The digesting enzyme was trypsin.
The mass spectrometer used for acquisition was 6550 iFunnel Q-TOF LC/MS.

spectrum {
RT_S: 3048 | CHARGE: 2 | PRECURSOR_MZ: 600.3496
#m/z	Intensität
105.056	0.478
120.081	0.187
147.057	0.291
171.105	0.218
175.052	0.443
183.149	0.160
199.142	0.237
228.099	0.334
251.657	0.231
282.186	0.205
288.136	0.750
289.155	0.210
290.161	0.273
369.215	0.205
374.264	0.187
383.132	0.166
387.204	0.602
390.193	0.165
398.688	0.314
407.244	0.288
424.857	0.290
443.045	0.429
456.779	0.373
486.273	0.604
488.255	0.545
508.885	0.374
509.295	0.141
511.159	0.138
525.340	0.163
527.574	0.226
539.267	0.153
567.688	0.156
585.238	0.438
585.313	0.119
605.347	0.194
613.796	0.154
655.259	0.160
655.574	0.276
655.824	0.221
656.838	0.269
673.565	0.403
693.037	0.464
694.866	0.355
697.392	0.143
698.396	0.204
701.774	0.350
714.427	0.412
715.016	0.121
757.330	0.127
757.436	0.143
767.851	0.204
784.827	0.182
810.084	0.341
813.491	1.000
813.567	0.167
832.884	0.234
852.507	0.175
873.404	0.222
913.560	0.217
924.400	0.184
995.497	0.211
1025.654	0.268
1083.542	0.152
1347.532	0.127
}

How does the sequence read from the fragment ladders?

Precursor: m/z 600.3496; charge: 2+; neutral mass: 1198.685 Da.

Here is the y series, read from the C-terminus and starting from water plus a proton (19.018):
y ion 488.255: +469.237 = a gap that this step does not resolve
y ion 714.427: +226.172 = perhaps L/I + L/I
y ion 813.491: +99.064 = V
The whole peptide (MH+) lies 386.20 above the last y ion, matching a gap that this step does not resolve

Reading from the N-terminal end, the b series starts at a proton (1.007):
b ion 175.052: +174.045 = perhaps S + S
b ion 288.136: +113.084 = L/I
b ion 387.204: +99.068 = V
b ion 486.273: +99.069 = V

What the steps support is <174.045>LVV<226.172><469.237>; they leave the rest open. Any L could be I.

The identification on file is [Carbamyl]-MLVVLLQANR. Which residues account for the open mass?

174.045 = [Carbamyl]-M (calculated 174.046)
226.172 = LL (calculated 226.168)
469.237 = QANR (calculated 469.240)
Total: 1198.686 Da calculated, 1198.685 Da from the precursor.

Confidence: 90%
Explained peaks: 147.057 -> a1 | 175.052 -> b1 | 288.136 -> b2 | 387.204 -> b3 | 407.244 -> y7^2 | 456.779 -> y8^2 | 486.273 -> b4 | 488.255 -> y4 | 697.392 -> y6-NH3 | 714.427 -> y6 | 813.491 -> y7